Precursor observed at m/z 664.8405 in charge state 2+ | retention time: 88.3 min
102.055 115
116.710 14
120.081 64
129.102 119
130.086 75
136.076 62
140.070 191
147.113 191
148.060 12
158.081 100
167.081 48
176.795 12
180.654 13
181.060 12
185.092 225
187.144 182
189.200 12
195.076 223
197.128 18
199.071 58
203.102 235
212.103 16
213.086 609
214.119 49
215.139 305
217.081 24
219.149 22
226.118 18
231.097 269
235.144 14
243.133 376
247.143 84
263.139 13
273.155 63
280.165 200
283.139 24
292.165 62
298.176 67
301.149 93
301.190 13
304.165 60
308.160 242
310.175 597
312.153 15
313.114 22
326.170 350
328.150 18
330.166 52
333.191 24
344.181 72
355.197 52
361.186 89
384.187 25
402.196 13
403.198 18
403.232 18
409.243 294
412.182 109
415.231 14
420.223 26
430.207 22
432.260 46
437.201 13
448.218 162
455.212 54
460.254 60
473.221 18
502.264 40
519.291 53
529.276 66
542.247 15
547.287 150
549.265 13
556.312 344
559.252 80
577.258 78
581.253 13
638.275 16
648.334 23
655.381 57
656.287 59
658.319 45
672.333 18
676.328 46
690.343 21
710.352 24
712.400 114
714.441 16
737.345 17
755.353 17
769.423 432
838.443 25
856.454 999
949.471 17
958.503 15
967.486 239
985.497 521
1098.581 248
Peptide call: ETLESGGVFVYK
Probability: 0.99
Modifications: none | Share of listed intensity explained: 73% | Backbone bonds with an ion: 10 of 11 | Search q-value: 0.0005 | Observed mass: 1327.666 Da
Annotation: {"102.055": "a1", "120.081": "immonium F", "129.102": "y1-H2O", "130.086": "y1-NH3", "136.076": "immonium Y", "147.113": "y1", "187.144": "int TL-CO", "197.128": "int TL-H2O", "199.071": "int ES-H2O", "203.102": "a2", "213.086": "b2-H2O", "214.119": "int GGV", "215.139": "int TL", "217.081": "int ES", "219.149": "int VF-CO", "231.097": "b2", "235.144": "int VY-CO", "243.133": "int LE", "247.143": "int VF", "263.139": "int VY", "292.165": "y2-H2O", "301.149": "int SGGV", "304.165": "int GVF", "310.175": "y2", "312.153": "int LES-H2O", "326.170": "b3-H2O", "330.166": "int LES", "344.181": "b3", "361.186": "int GGVF", "403.232": "int GVFV", "409.243": "y3", "455.212": "b4-H2O", "473.221": "b4", "542.247": "b5-H2O", "556.312": "y4", "655.381": "y5", "656.287": "b7-H2O", "712.400": "y6", "755.353": "b8-H2O", "769.423": "y7", "838.443": "y8-H2O", "856.454": "y8", "967.486": "y9-H2O", "985.497": "y9", "1098.581": "y10"}

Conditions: The sample derives from Stylophora pistillata. The sample: material: skeleton (cleaned skeletal powder); treatment: BS3 cross-linking; extract: EDTA-soluble skeletal organic matrix. The enzyme used for digestion was trypsin. For these measurements the instrument was Q Exactive HF.